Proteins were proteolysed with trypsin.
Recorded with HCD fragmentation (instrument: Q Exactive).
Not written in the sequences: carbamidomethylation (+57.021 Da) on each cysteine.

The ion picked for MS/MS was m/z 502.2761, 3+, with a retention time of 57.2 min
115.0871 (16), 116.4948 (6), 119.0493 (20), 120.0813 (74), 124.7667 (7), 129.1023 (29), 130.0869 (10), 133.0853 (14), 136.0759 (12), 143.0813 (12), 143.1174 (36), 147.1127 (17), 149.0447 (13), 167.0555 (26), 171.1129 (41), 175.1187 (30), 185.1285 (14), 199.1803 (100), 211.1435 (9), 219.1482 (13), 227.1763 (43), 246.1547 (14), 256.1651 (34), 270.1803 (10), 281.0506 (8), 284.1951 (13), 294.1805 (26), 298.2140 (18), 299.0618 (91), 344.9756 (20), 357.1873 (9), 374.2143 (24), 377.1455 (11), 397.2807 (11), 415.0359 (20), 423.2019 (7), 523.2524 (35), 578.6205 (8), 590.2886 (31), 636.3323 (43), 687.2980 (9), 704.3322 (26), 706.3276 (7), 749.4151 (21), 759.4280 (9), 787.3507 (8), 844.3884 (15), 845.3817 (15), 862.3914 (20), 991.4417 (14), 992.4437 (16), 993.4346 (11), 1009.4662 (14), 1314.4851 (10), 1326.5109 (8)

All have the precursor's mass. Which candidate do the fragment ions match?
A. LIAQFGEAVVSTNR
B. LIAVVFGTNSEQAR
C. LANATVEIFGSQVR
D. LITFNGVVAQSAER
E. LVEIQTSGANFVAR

B fits best. Matched b and y ions stand at 3 for A, 10 for B, 2 for C, 3 for D and 2 for E.

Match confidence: very high
Annotated peaks: 120.0813 Imm-F, 143.1174 int AV-CO, 171.1129 int AV, 175.1187 y1, 185.1285 int IA, 199.1803 a2, 227.1763 b2, 246.1547 y2, 270.1803 int AVV, 284.1951 int IAV, 298.2140 b3, 357.1873 y3-NH3, 374.2143 y3, 397.2807 b4, 590.2886 y5, 687.2980 y6-NH3, 704.3322 y6, 844.3884 y8-H2O, 845.3817 y8-NH3, 862.3914 y8, 992.4437 y9-NH3, 1009.4662 y9